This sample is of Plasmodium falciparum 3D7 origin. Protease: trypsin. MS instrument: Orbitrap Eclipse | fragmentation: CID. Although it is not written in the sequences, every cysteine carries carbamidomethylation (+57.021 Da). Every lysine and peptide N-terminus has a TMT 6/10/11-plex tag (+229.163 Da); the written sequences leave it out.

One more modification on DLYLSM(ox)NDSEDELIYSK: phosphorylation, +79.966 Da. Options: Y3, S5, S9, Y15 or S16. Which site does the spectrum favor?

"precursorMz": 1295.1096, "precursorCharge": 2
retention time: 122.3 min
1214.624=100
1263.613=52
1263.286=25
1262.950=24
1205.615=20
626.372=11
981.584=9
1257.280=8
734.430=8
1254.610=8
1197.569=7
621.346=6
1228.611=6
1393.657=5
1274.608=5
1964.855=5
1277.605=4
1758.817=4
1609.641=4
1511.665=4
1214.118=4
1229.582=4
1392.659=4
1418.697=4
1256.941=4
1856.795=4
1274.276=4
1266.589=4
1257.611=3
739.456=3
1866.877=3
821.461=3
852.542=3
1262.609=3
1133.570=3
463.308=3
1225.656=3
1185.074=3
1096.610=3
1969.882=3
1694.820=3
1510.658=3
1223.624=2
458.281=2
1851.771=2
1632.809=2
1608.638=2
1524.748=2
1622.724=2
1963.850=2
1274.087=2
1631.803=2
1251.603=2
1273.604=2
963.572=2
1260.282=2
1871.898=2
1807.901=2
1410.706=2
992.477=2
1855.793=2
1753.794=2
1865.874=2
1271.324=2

The evidence from b5 at 821.461, b8 at 1197.569 and y9 at 1392.659 fits S9 and not S5. Looking at b3 at 621.346, b4 at 734.430 and b8 at 1197.569, the match is with S9, not with Y3. Modification at S9 explains y3 at 626.372, y4 at 739.456 and y6 at 981.584; modification at Y15 does not. S9 is the site: DLYLSM(ox)NDS(ph)EDELIYSK.

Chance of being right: 0.99
Identified fragments: 458.281 b2, 463.308 y2, 621.346 b3, 626.372 y3, 734.430 b4, 739.456 y4, 821.461 b5, 852.542 y5, 963.572 y6-H2O, 981.584 y6, 1096.610 y7, 1133.570 b8-CH4SO, 1197.569 b8, 1225.656 y8, 1266.589 b9-H3PO4, 1392.659 y9, 1393.657 y9 13C, 1510.658 b11-H3PO4, 1511.665 b11-H3PO4 13C, 1608.638 b11, 1609.641 b11 13C, 1855.793 y13, 1865.874 b14-H3PO4, 1866.877 b14-H3PO4 13C, 1963.850 b14